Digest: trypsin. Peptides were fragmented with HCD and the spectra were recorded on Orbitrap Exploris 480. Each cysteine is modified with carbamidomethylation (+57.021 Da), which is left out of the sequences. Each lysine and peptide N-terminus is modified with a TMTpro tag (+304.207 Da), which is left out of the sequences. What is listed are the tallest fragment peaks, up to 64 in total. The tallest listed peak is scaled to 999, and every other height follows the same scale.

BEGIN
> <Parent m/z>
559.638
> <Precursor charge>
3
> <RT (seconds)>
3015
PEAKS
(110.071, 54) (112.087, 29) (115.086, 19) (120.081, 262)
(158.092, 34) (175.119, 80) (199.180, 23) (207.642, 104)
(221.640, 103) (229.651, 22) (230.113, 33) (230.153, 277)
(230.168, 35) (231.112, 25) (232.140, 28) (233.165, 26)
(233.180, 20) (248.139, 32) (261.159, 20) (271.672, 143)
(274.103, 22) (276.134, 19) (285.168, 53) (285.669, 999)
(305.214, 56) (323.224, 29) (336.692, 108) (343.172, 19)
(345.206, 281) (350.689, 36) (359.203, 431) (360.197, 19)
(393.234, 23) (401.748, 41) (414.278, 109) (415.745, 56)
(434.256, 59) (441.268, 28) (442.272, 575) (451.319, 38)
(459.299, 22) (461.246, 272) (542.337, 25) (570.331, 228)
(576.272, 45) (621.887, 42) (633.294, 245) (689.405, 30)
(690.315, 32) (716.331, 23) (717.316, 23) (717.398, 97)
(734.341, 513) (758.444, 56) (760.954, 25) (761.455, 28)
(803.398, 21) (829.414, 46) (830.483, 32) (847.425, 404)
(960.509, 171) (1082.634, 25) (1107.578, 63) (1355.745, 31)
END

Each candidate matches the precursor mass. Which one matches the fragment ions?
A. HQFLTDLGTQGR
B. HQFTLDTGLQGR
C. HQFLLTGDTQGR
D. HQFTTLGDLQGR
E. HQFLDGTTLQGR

Answer: C
b and y ion matches: 15 for A, 11 for B, 18 for C, 11 for D and 14 for E.

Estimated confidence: 0.99
Matched peaks: 285.669 is b(2)^2 | 442.272 is b(1) | 734.341 is y(7) | 359.203 is b(3)^2 | 847.425 is y(8) | 461.246 is y(4) | 120.081 is imm(F) | 633.294 is y(6) | 570.331 is b(2) | 960.509 is y(9) | 414.278 is a(1) | 221.640 is b(1)^2 | 717.398 is b(3) | 175.119 is y(1) | 1107.578 is y(10) | 305.214 is tag ion | 415.745 is b(4)^2 | 110.071 is imm(H) | 829.414 is y(8)-18 | 576.272 is y(5) | 350.689 is b(3)-17^2 | 158.092 is y(1)-17 | 230.113 is internal TQ | 248.139 is internal QF-28 | 830.483 is b(4) | 689.405 is a(3) | 112.087 is imm(R-17) | 232.140 is y(2) | 233.165 is internal FL-28 | 542.337 is a(2) | 717.316 is y(7)-17 | 716.331 is y(7)-18 | 274.103 is internal TGD | 261.159 is internal FL | 276.134 is internal QF | 343.172 is y(3)-17 | 360.197 is y(3)